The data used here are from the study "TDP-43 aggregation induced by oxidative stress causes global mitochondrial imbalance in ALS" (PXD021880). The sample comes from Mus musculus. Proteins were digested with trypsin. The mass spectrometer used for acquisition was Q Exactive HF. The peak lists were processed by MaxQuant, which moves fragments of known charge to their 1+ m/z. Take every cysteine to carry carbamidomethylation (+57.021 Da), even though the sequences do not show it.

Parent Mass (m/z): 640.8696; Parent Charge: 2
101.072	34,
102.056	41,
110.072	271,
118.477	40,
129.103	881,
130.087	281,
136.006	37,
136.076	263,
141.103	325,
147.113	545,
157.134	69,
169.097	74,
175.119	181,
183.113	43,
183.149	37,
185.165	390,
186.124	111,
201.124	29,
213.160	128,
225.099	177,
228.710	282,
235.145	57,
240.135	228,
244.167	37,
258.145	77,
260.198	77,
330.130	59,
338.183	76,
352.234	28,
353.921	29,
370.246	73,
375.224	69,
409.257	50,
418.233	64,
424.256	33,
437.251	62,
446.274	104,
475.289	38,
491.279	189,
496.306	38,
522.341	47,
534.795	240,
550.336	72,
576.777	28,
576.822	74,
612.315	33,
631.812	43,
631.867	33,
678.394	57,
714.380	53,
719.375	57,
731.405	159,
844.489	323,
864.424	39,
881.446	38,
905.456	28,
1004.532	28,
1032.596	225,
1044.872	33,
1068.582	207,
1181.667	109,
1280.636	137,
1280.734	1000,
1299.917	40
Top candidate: VLSHLQQNTLK (almost certain, 99%)
Mods: none
Calculated monoisotopic mass: 1279.7248 Da
Error: -0.1 ppm
Bonds covered: 9 of 10
Protein: Probable ATP-dependent RNA helicase DDX56 (Ddx56, Q9D0R4)
Location: 145-155
Protein's organism: Mus musculus
Precursor neutral mass: 1279.725 Da
Assigned peaks: 101.072 [imm Q] | 110.072 [imm H] | 129.103 [y1-H2O] | 130.087 [y1-NH3] | 147.113 [y1] | 185.165 [a2] | 213.160 [b2] | 260.198 [y2] | 338.183 [LSH internal] | 409.257 [a4] | 437.251 [b4] | 475.289 [y4] | 491.279 [y8++] | 522.341 [a5] | 534.795 [y9++] | 550.336 [b5] | 631.867 [parent-H2O++] | 678.394 [b6] | 714.380 [y6-NH3] | 731.405 [y6] | 844.489 [y7] | 1068.582 [y9] | 1181.667 [y10] | 1280.734 [parent]